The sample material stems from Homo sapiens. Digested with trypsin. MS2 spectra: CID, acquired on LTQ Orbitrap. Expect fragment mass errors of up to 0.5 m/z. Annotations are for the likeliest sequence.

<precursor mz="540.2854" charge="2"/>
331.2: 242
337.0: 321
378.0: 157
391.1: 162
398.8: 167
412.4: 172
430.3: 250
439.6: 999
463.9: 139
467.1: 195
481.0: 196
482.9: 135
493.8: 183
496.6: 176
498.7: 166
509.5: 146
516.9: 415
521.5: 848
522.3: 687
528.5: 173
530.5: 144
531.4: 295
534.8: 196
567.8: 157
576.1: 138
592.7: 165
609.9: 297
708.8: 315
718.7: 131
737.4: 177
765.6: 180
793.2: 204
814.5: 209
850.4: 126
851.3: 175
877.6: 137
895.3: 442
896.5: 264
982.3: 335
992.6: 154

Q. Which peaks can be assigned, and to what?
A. 331.2 is y3-H2O, 430.3 is b5, 737.4 is y7, 814.5 is b9-H2O, 895.3 is y9, 982.3 is y10

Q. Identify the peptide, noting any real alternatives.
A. PSSASTVTTTK (confidence 98%)

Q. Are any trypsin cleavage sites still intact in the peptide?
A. None were missed.

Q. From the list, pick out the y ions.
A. y7, y9 and y10.